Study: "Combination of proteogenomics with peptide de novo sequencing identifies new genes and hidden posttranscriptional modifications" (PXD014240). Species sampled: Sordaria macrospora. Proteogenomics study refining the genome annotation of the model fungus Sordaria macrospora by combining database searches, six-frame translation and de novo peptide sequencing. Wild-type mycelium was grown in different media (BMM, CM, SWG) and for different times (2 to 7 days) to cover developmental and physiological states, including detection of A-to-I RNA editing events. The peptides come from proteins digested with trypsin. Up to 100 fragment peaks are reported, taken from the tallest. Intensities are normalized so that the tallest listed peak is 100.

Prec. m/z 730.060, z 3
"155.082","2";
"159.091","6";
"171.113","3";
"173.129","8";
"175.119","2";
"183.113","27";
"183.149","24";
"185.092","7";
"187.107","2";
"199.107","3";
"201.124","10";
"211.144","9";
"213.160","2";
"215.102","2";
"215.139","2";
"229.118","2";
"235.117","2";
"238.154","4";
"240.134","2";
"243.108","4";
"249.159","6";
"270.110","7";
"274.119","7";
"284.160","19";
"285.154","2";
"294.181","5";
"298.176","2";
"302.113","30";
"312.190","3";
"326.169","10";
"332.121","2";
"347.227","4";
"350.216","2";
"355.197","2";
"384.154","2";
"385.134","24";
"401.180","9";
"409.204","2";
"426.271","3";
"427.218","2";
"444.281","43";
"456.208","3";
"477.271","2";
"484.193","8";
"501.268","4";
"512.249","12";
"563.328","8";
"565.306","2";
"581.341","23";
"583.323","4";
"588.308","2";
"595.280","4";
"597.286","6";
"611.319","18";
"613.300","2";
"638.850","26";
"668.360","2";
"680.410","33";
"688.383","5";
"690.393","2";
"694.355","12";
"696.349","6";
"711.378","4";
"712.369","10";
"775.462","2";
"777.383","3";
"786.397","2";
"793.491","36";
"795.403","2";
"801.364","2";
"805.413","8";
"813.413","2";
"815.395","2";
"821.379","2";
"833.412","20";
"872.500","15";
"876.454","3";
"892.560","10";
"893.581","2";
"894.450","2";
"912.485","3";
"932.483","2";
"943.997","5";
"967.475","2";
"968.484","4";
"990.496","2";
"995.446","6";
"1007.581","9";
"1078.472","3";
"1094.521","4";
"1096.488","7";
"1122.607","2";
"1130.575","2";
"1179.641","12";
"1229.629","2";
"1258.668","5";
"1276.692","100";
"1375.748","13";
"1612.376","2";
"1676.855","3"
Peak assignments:
155.082 internal PG
159.091 immonium W
171.113 internal TP-CO
173.129 a2
183.113 b2-H2O
183.149 internal PI-CO
185.092 internal PS
187.107 internal DV-CO
199.107 internal TP
201.124 b2
211.144 internal PI
213.160 internal VI
215.102 internal DV
229.118 internal IN[+0.9840]
235.117 internal HP
270.110 internal PGD
274.119 internal N[+0.9840]W-CO
284.160 b3-H2O
294.181 internal TPI-H2O
298.176 internal PSI
302.113 internal N[+0.9840]W
312.190 internal TPI
326.169 internal PIN[+0.9840]
347.227 y3
350.216 internal IVH
385.134 internal PGDD
401.180 internal N[+0.9840]WV
426.271 y4-H2O
427.218 internal TPIN[+0.9840]
444.281 y4
512.249 internal PIN[+0.9840]W
563.328 y5-H2O
581.341 y5
597.286 internal PGDDVI
611.319 internal PIN[+0.9840]WV
638.850 y12²⁺
680.410 y6
688.383 y13²⁺
793.491 y7
795.403 b7-H2O
813.413 b7
892.560 y8
912.485 b8
943.997 y17²⁺
1007.581 y9
1122.607 y10
1179.641 y11
1258.668 y12-H2O
1276.692 y12
1375.748 y13
1676.855 y15
Call: VTTPIN[+0.9840]WVPGDDVIVHPSIK (prob. 95%)
Molecular formula: C101H158N24O30
Calculated monoisotopic mass: 2187.1576 Da
Bond coverage: 14 of 19
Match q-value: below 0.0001
Protein match: Thioredoxin domain-containing protein (SMACR_07435, A0A8S8ZLW2)
Residues: 179-198
Precursor neutral mass: 2187.158 Da
Residues the ladder does not order: V1-T2, P4-I5, N6-W7, S18-K20